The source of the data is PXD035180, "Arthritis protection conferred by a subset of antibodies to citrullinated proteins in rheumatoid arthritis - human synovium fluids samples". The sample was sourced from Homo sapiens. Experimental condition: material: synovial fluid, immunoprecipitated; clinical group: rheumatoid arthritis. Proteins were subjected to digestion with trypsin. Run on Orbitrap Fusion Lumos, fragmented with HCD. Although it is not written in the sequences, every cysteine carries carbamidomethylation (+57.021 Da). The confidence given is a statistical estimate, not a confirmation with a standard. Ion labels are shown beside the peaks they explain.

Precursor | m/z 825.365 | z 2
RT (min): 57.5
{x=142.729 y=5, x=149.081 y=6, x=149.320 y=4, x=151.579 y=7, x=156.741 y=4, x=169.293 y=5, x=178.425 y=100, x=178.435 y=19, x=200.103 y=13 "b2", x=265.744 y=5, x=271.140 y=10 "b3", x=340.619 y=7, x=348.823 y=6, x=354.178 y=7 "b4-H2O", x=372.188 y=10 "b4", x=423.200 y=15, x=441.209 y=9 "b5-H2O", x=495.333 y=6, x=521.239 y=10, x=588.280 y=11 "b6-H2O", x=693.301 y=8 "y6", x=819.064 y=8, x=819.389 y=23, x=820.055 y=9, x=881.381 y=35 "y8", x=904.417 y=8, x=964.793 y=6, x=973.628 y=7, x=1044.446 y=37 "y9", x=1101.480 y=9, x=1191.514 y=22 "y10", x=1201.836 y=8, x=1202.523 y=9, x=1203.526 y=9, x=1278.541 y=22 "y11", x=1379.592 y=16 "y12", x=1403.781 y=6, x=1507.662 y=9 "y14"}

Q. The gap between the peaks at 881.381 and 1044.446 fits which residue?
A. With a residue mass of 163.063, tyrosine (Y) matches the gap of 163.065.

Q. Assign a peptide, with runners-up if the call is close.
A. [Carbamyl]-VGATSFYSTCQSNGK (prob. 85%)